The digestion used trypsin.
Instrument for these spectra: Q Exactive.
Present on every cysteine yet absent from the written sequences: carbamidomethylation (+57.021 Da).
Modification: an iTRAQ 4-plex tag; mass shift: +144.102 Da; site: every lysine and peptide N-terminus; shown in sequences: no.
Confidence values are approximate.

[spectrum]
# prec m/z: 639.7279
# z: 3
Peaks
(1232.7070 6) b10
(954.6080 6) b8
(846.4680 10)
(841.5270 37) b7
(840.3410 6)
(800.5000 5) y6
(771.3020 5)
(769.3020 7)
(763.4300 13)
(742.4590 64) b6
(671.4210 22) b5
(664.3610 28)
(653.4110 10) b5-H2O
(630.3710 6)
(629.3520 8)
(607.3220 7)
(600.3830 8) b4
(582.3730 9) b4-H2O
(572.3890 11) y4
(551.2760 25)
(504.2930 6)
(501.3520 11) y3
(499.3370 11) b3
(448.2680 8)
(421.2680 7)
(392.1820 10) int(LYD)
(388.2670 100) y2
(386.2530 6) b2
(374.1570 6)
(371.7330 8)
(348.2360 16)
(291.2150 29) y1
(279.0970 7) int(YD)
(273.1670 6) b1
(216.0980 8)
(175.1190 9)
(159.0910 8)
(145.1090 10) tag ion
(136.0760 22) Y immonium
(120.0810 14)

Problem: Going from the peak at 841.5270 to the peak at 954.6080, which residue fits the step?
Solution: The spacing of 113.0810 matches leucine or isoleucine (L/I), whose residue mass is 113.0841.

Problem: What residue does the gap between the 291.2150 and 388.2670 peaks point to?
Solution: The match is proline (P): gap 97.0520, residue mass 97.0528.

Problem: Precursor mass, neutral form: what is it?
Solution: 1916.162 Da, i.e. (m/z − 1.00728) × 3.

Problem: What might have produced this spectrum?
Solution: QILTAAVLYDIALPK - very strong

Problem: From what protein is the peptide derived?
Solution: Maestro heat-like repeat-containing protein family member 2B (Mroh2b, Q7M6Y6), residues 252 to 266.

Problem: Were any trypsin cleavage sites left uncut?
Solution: Missed sites: 0.